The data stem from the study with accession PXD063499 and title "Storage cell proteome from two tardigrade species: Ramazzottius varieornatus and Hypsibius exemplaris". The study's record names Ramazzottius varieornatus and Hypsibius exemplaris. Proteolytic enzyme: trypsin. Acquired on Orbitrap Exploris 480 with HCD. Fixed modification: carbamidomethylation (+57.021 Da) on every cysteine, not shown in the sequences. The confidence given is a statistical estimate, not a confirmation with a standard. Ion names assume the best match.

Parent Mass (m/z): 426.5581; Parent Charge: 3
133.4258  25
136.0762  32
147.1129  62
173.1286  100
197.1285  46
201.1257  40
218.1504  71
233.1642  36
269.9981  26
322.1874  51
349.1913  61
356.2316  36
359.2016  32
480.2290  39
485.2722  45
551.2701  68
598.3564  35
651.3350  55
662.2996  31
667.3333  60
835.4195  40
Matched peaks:
147.1129 → y1
201.1257 → y2-NH3
218.1504 → y2
349.1913 → y3
356.2316 → b3
480.2290 → y4
485.2722 → b4
551.2701 → y5
598.3564 → b5
662.2996 → y6-H2O
Best candidate: KQVELEAMMAK [secure, 99%]
Mods: none
Theoretical neutral mass: 1276.6519 Da
Precursor mass error: +0.4 ppm
Explained intensity: 49%
Bond coverage: 8 of 10
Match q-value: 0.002
Species: Ramazzottius varieornatus